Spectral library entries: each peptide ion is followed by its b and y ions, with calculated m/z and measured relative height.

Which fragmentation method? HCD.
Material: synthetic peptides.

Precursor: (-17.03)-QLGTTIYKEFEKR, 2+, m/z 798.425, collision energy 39
175.1190,"0.670" [y1+]
225.1234,"0.300" [b2+]
282.1448,"0.050" [b3+]
303.2139,"0.720" [y2+]
383.1925,"0.300" [b4+]
418.7349,"0.060" [y6++]
432.2565,"0.090" [y3+]
484.2402,"0.090" [b5+]
500.2665,"0.080" [y7++]
556.8086,"0.020" [y8++]
579.3250,"0.490" [y4+]
607.3324,"0.020" [y9++]
686.3670,"0.010" [y11++]
708.3675,"0.520" [y5+]
836.4625,"0.530" [y6+]
999.5258,"1.000" [y7+]
1017.5251,"0.020" [b9+]
1112.6099,"0.290" [y8+]
1213.6576,"0.170" [y9+]
1314.7052,"0.010" [y10+]
1371.7267,"0.020" [y11+]

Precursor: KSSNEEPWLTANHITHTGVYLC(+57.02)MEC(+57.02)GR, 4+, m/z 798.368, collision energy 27
175.1190,"0.200" [y1+]
232.1404,"0.080" [y2+]
392.1711,"0.130" [y3+]
406.6460,"0.100" [y6++]
417.2092,"0.050" [b4+]
463.1881,"0.160" [y7++]
479.7169,"0.070" [b8++]
521.2137,"0.240" [y4+]
536.2589,"0.050" [b9++]
544.7197,"0.100" [y8++]
586.7828,"0.040" [b10++]
649.6500,"0.080" [b17+++]
652.2542,"0.380" [y5+]
668.6572,"0.360" [b18+++]
675.2944,"0.210" [b6+]
701.6800,"0.470" [b19+++]
707.3206,"0.070" [y18+++]
747.8522,"0.090" [b13++]
756.0344,"0.370" [b20+++]
772.3472,"0.150" [b7+]
792.3418,"0.130" [y13++]
793.7291,"0.120" [b21+++]
804.3943,"0.050" [b14++]
812.2848,"1.000" [y6+]
839.3926,"0.070" [y21+++]
848.8839,"0.050" [y14++]
854.9181,"0.060" [b15++]
917.4133,"0.090" [y15++]
923.4476,"0.220" [b16++]
925.3688,"0.460" [y7+]
958.4265,"0.250" [b8+]
973.9714,"0.110" [b17++]
1002.4821,"0.130" [b18++]
1009.9533,"0.080" [y17++]
1021.4566,"0.060" [y26+++]
1052.0164,"0.230" [b19++]
1060.4772,"0.870" [y18++]
1071.5105,"0.100" [b9+]
1088.4321,"0.460" [y8+]
1117.0192,"0.080" [y19++]
1133.5480,"0.150" [b20++]
1187.5006,"0.050" [y9+]
1243.5953,"0.050" [b11+]
1244.5221,"0.130" [y10+]
1258.5852,"0.120" [y21++]
1345.5697,"0.050" [y11+]
1583.6763,"0.040" [y13+]

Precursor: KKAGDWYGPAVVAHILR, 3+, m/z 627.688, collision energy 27
129.1022,"1.000" [b2++]
175.1190,"0.435" [y1+]
257.1972,"0.174" [b2+]
269.6766,"0.174" [y4++]
288.2030,"0.174" [y2+]
305.1952,"0.196" [y5++]
328.2343,"0.065" [b3+]
354.7294,"0.326" [y6++]
401.2871,"0.174" [y3+]
404.2636,"0.152" [y7++]
488.3085,"0.522" [y9++]
500.2827,"0.087" [b5+]
502.2534,"0.152" [b9++]
516.8193,"0.435" [y10++]
537.7720,"0.478" [b10++]
538.3460,"0.500" [y4+]
587.3062,"0.609" [b11++]
598.3510,"0.130" [y11++]
609.3831,"0.717" [y5+]
636.8404,"0.239" [b12++]
672.3589,"0.174" [b13++]
708.4515,"0.739" [y6+]
740.8884,"0.130" [b14++]
807.5200,"0.283" [y7+]
812.9333,"0.522" [y15++]
849.4254,"0.217" [b7+]
876.9808,"0.304" [y16++]
878.5571,"0.217" [y8+]
906.4468,"0.283" [b8+]
1032.6312,"0.283" [y10+]
1074.5367,"0.152" [b10+]

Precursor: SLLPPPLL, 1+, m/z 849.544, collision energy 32
201.1234,"0.030" [b2+]
245.1860,"0.020" [y2+]
314.2074,"0.020" [b3+]
342.2387,"0.120" [y3+]
411.2602,"0.020" [b4+]
439.2915,"0.530" [y4+]
536.3442,"1.000" [y5+]
649.4283,"0.020" [y6+]

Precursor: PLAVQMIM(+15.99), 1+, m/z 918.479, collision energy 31
166.0532,"0.300" [y1+]
211.1441,"0.320" [b2+]
279.1373,"0.370" [y2+]
282.1812,"1.000" [b3+]
381.2496,"0.540" [b4+]
410.1778,"0.140" [y3+]
509.3082,"0.640" [b5+]
538.2364,"0.160" [y4+]
637.3048,"0.060" [y5+]
640.3487,"0.690" [b6+]
753.4327,"0.180" [b7+]

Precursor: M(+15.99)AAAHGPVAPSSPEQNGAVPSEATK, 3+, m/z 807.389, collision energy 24
411.7000,"0.060" [b9++]
460.2263,"0.070" [b10++]
498.2129,"0.060" [b5+]
547.2584,"0.050" [b12++]
632.3250,"1.000" [y6+]
664.3281,"0.510" [y13++]
731.3934,"0.140" [y7+]
751.3556,"0.160" [b8+]
781.3568,"0.120" [b16++]
799.8865,"0.140" [y16++]
809.8676,"0.160" [b17++]
822.3927,"0.620" [b9+]
845.3861,"0.200" [b18++]
859.4520,"0.230" [y9+]
894.9203,"0.180" [b19++]
973.4949,"0.170" [y10+]
1006.4775,"0.120" [b11+]
1093.5095,"0.350" [b12+]
1101.5535,"0.060" [y11+]
1319.6049,"0.060" [b14+]
1327.6488,"0.130" [y13+]

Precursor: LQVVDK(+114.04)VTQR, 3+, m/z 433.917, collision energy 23
175.1190,"0.150" [y1+]
242.1499,"0.760" [b2+]
303.1775,"0.120" [y2+]
341.2183,"0.220" [b3+]
373.2194,"0.200" [y5++]
404.2252,"0.890" [y3+]
430.7329,"0.300" [y6++]
440.2867,"0.080" [b4+]
480.2671,"0.320" [y7++]
503.2936,"0.380" [y4+]
529.8013,"1.000" [y8++]
555.3137,"0.070" [b5+]
593.8306,"0.280" [y9++]
745.4315,"0.070" [y5+]
797.4516,"0.070" [b6+]
860.4584,"0.340" [y6+]
959.5269,"0.070" [y7+]

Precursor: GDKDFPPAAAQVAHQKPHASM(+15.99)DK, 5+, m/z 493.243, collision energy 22
147.1128,"0.020" [y1+]
330.6530,"0.210" [b6++]
379.1794,"0.080" [b7++]
414.6980,"0.040" [b8++]
521.9280,"0.060" [y14+++]
545.6071,"0.220" [y15+++]
563.2460,"0.370" [b5+]
569.2861,"0.310" [y16+++]
597.7878,"0.030" [y10++]
601.6371,"1.000" [y17+++]
633.3064,"0.050" [y11++]
633.9880,"0.020" [y18+++]
660.2988,"0.070" [b6+]
682.8406,"0.030" [y12++]
817.9070,"0.020" [y15++]

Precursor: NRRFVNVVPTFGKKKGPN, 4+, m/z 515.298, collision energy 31
364.7243,"0.333" [y7++]
438.2585,"0.167" [y8++]
443.7539,"0.500" [b7++]
444.2508,"0.167" [b11+++]
493.2881,"1.000" [b8++]
537.3087,"0.333" [y10++]
543.3250,"0.333" [y5+]
592.3384,"0.833" [b10++]
665.8726,"0.167" [b11++]
694.3833,"0.167" [b12++]
728.4413,"0.333" [y7+]

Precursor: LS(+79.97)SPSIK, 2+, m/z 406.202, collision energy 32
147.1128,"0.370" [y1+]
260.1969,"0.230" [y2+]
266.1605,"0.110" [y5++]
281.0897,"0.260" [b2+]
347.2289,"0.340" [y3+]
531.3137,"1.000" [y5+]
698.3121,"0.080" [y6+]

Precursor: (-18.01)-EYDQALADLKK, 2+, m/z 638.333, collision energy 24
147.1128,"0.240" [y1+]
275.1026,"0.110" [b2+]
275.2078,"0.150" [y2+]
388.2918,"0.290" [y3+]
390.1296,"0.250" [b3+]
443.7715,"0.460" [y8++]
501.2849,"0.280" [y9++]
503.3188,"0.370" [y4+]
518.1882,"0.610" [b4+]
574.3559,"0.830" [y5+]
589.2253,"1.000" [b5+]
687.4399,"0.760" [y6+]
702.3093,"0.340" [b6+]
758.4771,"0.660" [y7+]
773.3464,"0.140" [b7+]
886.5356,"0.080" [y8+]
888.3734,"0.080" [b8+]
1001.5626,"0.020" [y9+]

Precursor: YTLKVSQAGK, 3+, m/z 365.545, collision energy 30
147.1128,"0.294" [y1+]
204.1343,"0.294" [y2+]
265.1183,"0.088" [b2+]
275.1714,"0.353" [y3+]
359.2163,"0.500" [y7++]
403.2299,"0.088" [y4+]
415.7584,"0.147" [y8++]
466.2822,"0.206" [y9++]
490.2620,"0.618" [y5+]
589.3304,"1.000" [y6+]
717.4254,"0.588" [y7+]